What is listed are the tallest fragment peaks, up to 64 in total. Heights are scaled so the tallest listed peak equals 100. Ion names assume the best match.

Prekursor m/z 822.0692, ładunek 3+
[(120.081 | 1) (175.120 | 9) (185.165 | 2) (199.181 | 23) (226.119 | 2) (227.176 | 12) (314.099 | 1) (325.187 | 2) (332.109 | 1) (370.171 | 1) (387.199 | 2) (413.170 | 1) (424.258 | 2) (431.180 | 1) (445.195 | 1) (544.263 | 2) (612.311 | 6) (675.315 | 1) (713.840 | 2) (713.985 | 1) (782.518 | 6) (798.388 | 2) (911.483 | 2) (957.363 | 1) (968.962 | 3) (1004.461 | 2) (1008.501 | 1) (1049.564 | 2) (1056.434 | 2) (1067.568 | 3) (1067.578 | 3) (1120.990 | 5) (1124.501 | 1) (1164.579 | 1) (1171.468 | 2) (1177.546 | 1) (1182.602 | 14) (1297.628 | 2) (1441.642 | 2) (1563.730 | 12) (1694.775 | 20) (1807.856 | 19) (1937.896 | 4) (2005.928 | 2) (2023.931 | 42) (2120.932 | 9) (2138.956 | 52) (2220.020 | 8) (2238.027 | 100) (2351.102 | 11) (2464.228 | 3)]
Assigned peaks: 175.120 y1 +R; 387.199 y3 +PD; 612.311 y5 +PQ; 798.388 y6 +W; 911.483 y7 +L; 1067.578 y8 +R; 1182.602 y9 +D; 1297.628 y10 +D; 713.840 y11++ +E; 1563.730 y12 +H; 1694.775 y13 +M; 1807.856 y14 +I; 968.962 y15++ +E; 2023.931 y16 +S; 2138.956 y17 +D; 2238.027 y18 +V; 2351.102 y19 +I; 227.176 b2 +II; 370.171 y3-NH3; 1049.564 y8-H2O; 2005.928 y16-H2O; 2120.932 y17-H2O; 2220.020 y18-H2O; 199.181 a2; 226.119 internal PQ; 314.099 internal DSE-H2O; 332.109 internal DSE; 431.180 internal VDSE; 445.195 internal DSEI
Proposed peptide: IIVDSEIMHEDDRLWPQPDR
Confidence: 99%
Other possibilities: none
PTMs: none; Mass error: +0.2 ppm; Matched intensity: 88%; Measured neutral mass: 2463.186 Da

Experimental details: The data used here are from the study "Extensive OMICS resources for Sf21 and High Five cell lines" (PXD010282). Organisms in this study: Spodoptera frugiperda and Trichoplusia ni. Sample details: strain: High Five; material: cells; extract: tryptic peptides, high pH reversed-phase prefractionated; method: MaxQuant Andromeda peak list, HCD FTMS. Cleavage enzyme: trypsin. Fragment m/z values are singly charged equivalents where a charge could be assigned, and as recorded otherwise.